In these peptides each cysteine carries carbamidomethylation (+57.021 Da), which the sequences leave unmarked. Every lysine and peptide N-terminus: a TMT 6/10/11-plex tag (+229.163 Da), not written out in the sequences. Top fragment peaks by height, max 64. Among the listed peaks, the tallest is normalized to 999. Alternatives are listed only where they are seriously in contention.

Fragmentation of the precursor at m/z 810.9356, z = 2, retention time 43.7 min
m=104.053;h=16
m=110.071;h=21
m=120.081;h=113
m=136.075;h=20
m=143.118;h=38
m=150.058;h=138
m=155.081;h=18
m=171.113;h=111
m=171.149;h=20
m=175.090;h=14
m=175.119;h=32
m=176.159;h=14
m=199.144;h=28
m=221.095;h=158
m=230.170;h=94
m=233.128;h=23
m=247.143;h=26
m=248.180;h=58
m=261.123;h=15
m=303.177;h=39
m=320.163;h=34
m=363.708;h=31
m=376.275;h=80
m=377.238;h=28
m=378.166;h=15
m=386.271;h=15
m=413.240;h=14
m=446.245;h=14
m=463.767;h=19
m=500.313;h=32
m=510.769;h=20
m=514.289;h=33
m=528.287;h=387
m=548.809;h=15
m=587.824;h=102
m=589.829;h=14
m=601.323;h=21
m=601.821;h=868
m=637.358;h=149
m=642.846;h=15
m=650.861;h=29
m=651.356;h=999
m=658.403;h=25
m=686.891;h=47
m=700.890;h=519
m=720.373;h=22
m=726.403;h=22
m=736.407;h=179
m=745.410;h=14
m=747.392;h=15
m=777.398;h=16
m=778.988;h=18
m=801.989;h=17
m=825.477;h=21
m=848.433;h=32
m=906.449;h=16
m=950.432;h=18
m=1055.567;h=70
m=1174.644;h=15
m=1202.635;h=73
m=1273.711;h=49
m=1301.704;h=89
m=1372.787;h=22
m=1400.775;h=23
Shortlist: {"RNPEVTEFVVAM": "firm"}
PTMs: only the fixed ones; Molecular formula: C69[13C]4H118N17[15N]O21S; Mass error: +1.4 ppm; Backbone bonds with an ion: 10 of 11; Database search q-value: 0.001; Taxon: Oceanidesulfovibrio marinus; Neutral mass: 1619.857 Da; Specificity: one end was not made by the enzyme
Annotation: 150.058 (y1), 221.095 (y2), 320.163 (y3), 386.271 (b1), 500.313 (b2), 726.403 (b4), 825.477 (b5), 463.767 (b6++), 1055.567 (b7), 528.287 (b7++), 1202.635 (b8), 601.821 (b8++), 1301.704 (b9), 651.356 (b9++), 1400.775 (b10), 700.890 (b10++), 736.407 (b11++), 642.846 (b9-NH3++), 1174.644 (a8), 1273.711 (a9), 143.118 (internal-VA-CO), 171.113 (internal-VA), 171.149 (internal-VV-CO), 199.144 (internal-VV), 247.143 (internal-FV), 378.166 (internal-TEF), 104.053 (immonium M), 120.081 (immonium F), 230.170 (tag ion)

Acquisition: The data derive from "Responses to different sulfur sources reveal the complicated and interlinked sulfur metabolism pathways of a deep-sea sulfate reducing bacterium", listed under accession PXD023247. The sample is from Oceanidesulfovibrio marinus. Recorded for this sample: run type: fraction series; strain: CS1; material: cells. Protein cleavage by trypsin. Fragmentation by HCD; spectra measured on Q Exactive Plus.